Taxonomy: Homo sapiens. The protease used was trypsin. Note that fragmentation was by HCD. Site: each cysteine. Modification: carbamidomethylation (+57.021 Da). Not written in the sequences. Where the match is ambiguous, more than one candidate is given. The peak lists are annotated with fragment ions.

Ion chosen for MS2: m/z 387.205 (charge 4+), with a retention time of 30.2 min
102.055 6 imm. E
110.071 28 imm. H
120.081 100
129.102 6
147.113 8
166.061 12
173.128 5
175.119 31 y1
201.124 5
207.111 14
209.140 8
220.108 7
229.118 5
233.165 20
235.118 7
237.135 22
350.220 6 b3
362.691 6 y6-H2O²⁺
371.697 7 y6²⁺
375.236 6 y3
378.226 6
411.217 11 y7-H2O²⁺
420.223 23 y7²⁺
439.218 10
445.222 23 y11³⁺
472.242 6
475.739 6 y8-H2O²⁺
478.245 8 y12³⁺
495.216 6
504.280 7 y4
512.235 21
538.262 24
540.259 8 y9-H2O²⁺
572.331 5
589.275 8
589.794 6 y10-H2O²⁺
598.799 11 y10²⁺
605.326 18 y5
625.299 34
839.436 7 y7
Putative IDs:
1. LVHVEEPHTETVR (confidence 0.99)
Chemical formula: C67H108N20O22; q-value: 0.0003; Protein match: Alpha-2-macroglobulin (A2M, P01023); Location: 720-732; Taxon: Homo sapiens; Precursor neutral mass: 1544.791 Da